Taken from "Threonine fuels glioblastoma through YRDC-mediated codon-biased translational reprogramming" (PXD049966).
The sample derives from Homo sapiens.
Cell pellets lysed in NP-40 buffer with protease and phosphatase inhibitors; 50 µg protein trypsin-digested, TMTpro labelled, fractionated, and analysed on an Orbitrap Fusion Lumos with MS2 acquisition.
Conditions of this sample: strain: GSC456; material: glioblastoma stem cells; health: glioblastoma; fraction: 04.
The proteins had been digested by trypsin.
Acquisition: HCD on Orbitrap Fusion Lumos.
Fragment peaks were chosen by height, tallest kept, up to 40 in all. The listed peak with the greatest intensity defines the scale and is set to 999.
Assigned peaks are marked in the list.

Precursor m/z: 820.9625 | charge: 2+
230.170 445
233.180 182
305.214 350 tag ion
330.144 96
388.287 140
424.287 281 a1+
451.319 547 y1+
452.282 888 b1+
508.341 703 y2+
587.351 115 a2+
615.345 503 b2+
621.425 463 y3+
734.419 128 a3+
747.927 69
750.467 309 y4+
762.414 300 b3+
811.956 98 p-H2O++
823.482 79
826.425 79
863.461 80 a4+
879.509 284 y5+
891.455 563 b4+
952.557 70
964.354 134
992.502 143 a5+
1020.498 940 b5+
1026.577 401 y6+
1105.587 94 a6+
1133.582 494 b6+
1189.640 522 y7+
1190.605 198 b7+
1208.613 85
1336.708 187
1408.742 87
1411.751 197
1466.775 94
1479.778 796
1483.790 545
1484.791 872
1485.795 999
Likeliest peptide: [TMTpro]-FYFEELGK[TMTpro] 99%
Modified residues: a TMTpro tag on the N-terminus and a TMTpro tag on K8; Formula: C67[13C]14H119N11[15N]4O20; Calculated mass: 1639.9107 Da; Precursor error: -0.1 ppm; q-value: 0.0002; Protein: Polypeptide N-acetylgalactosaminyltransferase 2 (GALNT2, Q10471); Taxon: Homo sapiens; Neutral mass: 1639.910 Da